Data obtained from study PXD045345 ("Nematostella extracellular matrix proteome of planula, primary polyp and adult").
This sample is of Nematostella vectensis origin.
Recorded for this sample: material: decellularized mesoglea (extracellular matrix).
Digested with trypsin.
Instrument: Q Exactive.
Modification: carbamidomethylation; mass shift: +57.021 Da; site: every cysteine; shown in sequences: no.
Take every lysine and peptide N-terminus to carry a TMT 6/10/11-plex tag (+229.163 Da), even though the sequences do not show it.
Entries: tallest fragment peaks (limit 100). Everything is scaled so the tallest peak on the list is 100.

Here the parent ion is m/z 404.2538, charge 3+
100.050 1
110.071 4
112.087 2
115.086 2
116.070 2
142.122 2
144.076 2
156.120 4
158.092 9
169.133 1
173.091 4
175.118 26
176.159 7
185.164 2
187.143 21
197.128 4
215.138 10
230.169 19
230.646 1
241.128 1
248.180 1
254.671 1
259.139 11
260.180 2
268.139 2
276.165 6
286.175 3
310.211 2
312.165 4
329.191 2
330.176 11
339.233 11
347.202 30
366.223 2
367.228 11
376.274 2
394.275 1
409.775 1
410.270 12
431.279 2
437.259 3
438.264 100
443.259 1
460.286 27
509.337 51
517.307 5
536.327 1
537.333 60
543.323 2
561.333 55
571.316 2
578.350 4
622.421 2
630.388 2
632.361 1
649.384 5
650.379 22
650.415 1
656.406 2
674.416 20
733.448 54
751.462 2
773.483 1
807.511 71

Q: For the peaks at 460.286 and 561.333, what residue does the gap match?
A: Delta = 101.047; match: threonine (T) (residue mass 101.048).

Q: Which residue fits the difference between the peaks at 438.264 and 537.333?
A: Peak-to-peak difference 99.069; matches valine (V), residue mass 99.068.

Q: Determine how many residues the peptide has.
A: It has 9 residues.

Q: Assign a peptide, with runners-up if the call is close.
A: HAVITIATR - 99%

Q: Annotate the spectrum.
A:
* 438.264 = b2
* 537.333 = b3
* 561.333 = y5
* 733.448 = b5-H2O
* 509.337 = a3
* 347.202 = y3
* 460.286 = y4
* 175.118 = y1
* 187.143 = int. IT-CO
* 674.416 = y6
* 230.169 = tag ion
* 410.270 = a2
* 367.228 = b1
* 339.233 = a1
* 330.176 = y3-NH3
* 259.139 = y2-NH3
* 215.138 = int. IT
* 158.092 = y1-NH3
* 276.165 = y2
* 173.091 = int. AT
* 110.071 = imm H
* 197.128 = int. IT-H2O
* 286.175 = int. TIA
* 622.421 = a4
* 543.323 = y5-H2O
* 751.462 = b5
* 656.406 = y6-H2O
* 112.087 = imm R-NH3
* 329.191 = y3-H2O
* 443.259 = y4-NH3
* 773.483 = y7
* 230.646 = y4++
* 650.415 = b4

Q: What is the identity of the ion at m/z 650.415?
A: m/z 650.415 = b4; the first 4 residues (HAVI), charge 1+.

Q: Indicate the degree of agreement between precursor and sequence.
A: The m/z calculates to 404.2538, so the error is -0.1 ppm.

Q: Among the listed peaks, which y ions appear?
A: y1, y2, y3, y4, y5, y6 and y7.